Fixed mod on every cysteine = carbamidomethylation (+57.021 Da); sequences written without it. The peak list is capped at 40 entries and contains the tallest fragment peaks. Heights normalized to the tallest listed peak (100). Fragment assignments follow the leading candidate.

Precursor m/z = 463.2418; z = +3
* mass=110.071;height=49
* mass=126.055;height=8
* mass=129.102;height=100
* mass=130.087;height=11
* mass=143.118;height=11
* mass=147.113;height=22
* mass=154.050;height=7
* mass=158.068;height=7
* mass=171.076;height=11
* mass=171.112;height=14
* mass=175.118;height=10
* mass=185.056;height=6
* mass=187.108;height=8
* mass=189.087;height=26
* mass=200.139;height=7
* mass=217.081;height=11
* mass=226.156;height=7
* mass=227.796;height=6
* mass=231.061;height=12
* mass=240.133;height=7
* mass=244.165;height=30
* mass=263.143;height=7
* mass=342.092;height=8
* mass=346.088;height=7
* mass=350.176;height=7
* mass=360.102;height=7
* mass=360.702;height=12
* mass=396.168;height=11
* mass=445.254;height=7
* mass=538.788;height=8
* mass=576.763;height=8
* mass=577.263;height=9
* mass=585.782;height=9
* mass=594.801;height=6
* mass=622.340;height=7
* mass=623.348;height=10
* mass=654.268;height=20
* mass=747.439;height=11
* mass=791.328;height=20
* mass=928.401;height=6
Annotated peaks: 147.113 = y1; 244.165 = y2; 594.801 = y10²⁺; 200.139 = b2; 129.102 = y1-H2O; 130.087 = y1-NH3; 226.156 = y2-H2O; 585.782 = y10-H2O²⁺
Assignment: AKESEDKENLPK [probable]
Calculated mass: 1386.6991 Da
Bonds covered: 3 of 11
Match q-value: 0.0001
Protein: Serine/threonine-protein phosphatase 4 regulatory subunit 3B (Ppp4r3b, Q922R5)
Position in protein: 722-733
Organism: Mus musculus
Precursor neutral mass: 1386.704 Da

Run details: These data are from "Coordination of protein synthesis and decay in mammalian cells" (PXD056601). The sample was prepared from Mus musculus. Cleaved with trypsin. Mass spectrometer: Orbitrap Exploris 480. Fragmentation method: HCD.